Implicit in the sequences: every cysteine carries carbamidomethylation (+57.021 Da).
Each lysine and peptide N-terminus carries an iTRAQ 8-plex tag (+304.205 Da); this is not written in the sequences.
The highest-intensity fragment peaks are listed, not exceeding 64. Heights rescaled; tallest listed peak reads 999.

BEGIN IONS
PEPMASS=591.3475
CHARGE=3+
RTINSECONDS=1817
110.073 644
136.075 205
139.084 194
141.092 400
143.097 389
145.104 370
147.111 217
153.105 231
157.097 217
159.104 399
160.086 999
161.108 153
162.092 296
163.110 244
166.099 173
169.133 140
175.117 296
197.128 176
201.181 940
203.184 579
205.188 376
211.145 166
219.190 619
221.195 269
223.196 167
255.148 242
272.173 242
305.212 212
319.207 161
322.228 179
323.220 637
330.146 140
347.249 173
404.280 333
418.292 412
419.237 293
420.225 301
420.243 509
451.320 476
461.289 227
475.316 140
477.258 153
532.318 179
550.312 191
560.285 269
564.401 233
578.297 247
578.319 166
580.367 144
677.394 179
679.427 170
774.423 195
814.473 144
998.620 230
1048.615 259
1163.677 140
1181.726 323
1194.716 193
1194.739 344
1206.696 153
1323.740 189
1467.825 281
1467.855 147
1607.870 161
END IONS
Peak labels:
175.117 → y1+
272.173 → y2+
419.237 → y3+
998.620 → y5+
1194.739 → y7+
420.243 → b1+
477.258 → b2+
578.319 → b3+
774.423 → b5+
677.394 → b7++
255.148 → y2-NH3+
550.312 → a3+
305.212 → cleaved tag
Assignment: DGTPVFKFPR
Confidence: very strong
Precursor mass error: -2.0 ppm | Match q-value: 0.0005 | Protein match: Mitochondrial 10-formyltetrahydrofolate dehydrogenase (Aldh1l2, Q8K009) | Organism: Mus musculus | Residues the ladder does not order: P4-V5, F6-K7

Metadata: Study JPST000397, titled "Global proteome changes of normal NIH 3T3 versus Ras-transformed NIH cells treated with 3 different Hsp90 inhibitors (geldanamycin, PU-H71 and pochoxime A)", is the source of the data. Organism: Mus musculus. Sample conditions: material: cultured fibroblast cells; time: 24 h treatment; medium: DMEM with 10% fetal bovine serum; mixed in run: normal NIH-3T3 and Ras-transformed NIH-3T3 cells treated with vehicle (DMSO), geldanamycin, PU-H71 or pochoxime A. Digestion: trypsin. These spectra were measured on TripleTOF 5600.